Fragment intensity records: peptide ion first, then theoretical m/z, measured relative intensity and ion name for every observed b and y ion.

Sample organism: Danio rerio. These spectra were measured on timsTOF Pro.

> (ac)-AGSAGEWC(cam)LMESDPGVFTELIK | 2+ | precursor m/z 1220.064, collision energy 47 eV
• 329.146|354 = b4
• 373.281|342 = y3
• 386.167|171 = b5
• 502.324|524 = y4
• 515.210|427 = b6
• 603.371|110 = y5
• 701.289|598 = b7
• 750.440|281 = y6
• 861.320|1000 = b8
• 974.404|244 = b9
• 1003.582|110 = y9
• 1105.444|512 = b10
• 1118.609|159 = y10
• 1205.641|256 = y11

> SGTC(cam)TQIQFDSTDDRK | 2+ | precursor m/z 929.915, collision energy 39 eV
• 303.214|543 = y2
• 406.139|259 = b4
• 418.241|667 = y3
• 507.187|271 = b5
• 533.268|296 = y4
• 634.315|296 = y5
• 635.245|629 = b6
• 721.348|802 = y6
• 748.329|543 = b7
• 836.374|494 = y7
• 876.388|395 = b8
• 983.443|123 = y8
• 1111.501|1000 = y9
• 1224.585|123 = y10

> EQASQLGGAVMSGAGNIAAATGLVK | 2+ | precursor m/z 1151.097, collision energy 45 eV
• 258.108|532 = b2
• 329.146|1000 = b3
• 359.265|458 = y3
• 416.178|287 = b4
• 416.287|500 = y4
• 517.334|638 = y5
• 544.236|309 = b5
• 588.372|532 = y6
• 657.320|202 = b6
• 659.409|436 = y7
• 714.342|351 = b7
• 730.446|553 = y8
• 771.363|202 = b8
• 842.400|809 = b9
• 843.530|266 = y9
• 941.469|575 = b10
• 957.573|394 = y10
• 1014.594|649 = y11
• 1072.509|436 = b11
• 1085.631|277 = y12
• 1142.653|511 = y13
• 1159.541|117 = b12
• 1229.685|202 = y14

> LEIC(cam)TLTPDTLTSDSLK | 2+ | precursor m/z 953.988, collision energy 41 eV
• 260.197|621 = y2
• 462.256|811 = y4
• 516.249|396 = b4
• 617.296|776 = b5
• 650.336|431 = y6
• 730.380|1000 = b6
• 831.428|965 = b7
• 864.467|155 = y8
• 1076.547|931 = y10
• 1177.595|190 = y11
• 1290.679|310 = y12

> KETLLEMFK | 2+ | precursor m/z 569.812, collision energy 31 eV
• 258.145|541 = b2
• 294.181|662 = y2
• 359.193|527 = b3
• 425.222|689 = y3
• 472.277|122 = b4
• 554.264|514 = y4
• 585.361|149 = b5
• 667.348|986 = y5
• 714.403|243 = b6
• 780.432|432 = y6
• 845.444|1000 = b7
• 881.480|662 = y7
• 992.512|149 = b8
• 1010.523|527 = y8